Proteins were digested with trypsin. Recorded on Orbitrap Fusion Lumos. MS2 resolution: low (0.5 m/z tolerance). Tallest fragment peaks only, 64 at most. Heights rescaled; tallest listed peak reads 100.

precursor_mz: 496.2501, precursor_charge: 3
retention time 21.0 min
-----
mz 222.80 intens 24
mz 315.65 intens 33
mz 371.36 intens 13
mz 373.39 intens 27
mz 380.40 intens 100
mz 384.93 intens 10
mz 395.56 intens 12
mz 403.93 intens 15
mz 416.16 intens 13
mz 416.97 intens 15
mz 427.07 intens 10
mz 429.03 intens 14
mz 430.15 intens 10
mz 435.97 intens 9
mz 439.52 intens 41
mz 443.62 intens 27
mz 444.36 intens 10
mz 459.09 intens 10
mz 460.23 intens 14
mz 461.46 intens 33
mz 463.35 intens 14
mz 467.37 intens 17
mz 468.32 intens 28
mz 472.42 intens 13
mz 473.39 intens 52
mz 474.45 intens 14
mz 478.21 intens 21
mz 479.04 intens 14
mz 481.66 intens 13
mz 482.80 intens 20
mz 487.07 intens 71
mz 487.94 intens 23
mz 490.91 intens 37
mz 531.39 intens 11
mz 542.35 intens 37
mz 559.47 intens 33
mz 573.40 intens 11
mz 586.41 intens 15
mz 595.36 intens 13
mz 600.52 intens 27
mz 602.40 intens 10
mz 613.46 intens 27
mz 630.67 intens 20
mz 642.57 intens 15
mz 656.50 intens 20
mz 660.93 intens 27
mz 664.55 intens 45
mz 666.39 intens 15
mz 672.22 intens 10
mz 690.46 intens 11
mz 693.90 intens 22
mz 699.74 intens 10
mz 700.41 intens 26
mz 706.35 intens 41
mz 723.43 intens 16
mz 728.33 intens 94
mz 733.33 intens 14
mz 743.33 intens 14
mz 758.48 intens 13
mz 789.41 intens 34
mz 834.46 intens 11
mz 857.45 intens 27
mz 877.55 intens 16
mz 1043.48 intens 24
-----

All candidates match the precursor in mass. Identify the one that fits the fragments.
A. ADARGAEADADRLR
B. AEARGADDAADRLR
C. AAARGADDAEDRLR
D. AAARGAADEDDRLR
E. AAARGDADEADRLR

Option E.

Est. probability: 0.99
Peaks accounted for:
mz,ion
222.80,y(3)++
380.40,y(6)++
444.36,y(3)
473.39,y(8)++
542.35,b(6)
559.47,y(4) or y(10)++
595.36,b(7)-H2O
600.52,b(12)++
728.33,b(8)
857.45,b(9)
1043.48,b(11)